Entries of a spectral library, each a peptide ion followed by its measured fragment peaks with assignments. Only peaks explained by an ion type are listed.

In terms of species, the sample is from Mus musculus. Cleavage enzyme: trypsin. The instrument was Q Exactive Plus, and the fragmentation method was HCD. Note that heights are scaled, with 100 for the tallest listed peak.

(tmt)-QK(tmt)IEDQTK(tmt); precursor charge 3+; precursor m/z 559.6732
230.1691 [100] = whole tag
330.2324 [7] = a1
358.2264 [9] = b1
358.2455 [11] = b2^2+
376.2739 [29] = y1
414.7870 [7] = b3^2+
477.3212 [9] = y2
479.3078 [11] = b4^2+
536.8212 [40] = b5^2+
553.6748 [6] = parent-18^3+
554.0018 [10] = parent-17^3+
605.3790 [23] = y3
660.3921 [6] = y7^2+
720.4062 [7] = y4
849.4467 [7] = y5
962.5355 [8] = y6
Assignment confidence: 99%

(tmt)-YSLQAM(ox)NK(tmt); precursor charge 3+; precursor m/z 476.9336
101.0712 [27] = imm(Q)
230.1694 [100] = whole tag
319.1792 [7] = y3^2+
365.2372 [7] = a1
376.2744 [52] = y1
393.2321 [21] = b1
452.2694 [8] = a2
462.2536 [17] = b2-18
473.2903 [12] = y2-17
480.2638 [86] = b2
490.3171 [59] = y2
565.3531 [16] = a3
573.3543 [21] = y3-64
575.3381 [6] = b3-18
593.3475 [53] = b3
644.3903 [19] = y4-64
693.4125 [7] = a4
721.4055 [40] = b4
792.4435 [12] = b5
Assignment confidence: 99%

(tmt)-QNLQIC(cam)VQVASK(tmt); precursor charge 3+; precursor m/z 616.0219
101.0711 [36] = imm(Q)
133.0427 [37] = imm(C(cam))
230.1694 [100] = whole tag
358.2274 [14] = b1
376.2744 [60] = y1
463.3062 [61] = y2
472.2695 [37] = b2
534.3431 [89] = y3
585.3531 [38] = b3
633.4114 [38] = y4
713.4114 [88] = b4
743.4633 [23] = y5-18
761.4688 [18] = y5
826.4943 [37] = b5
986.5250 [16] = b6
Assignment confidence: 99%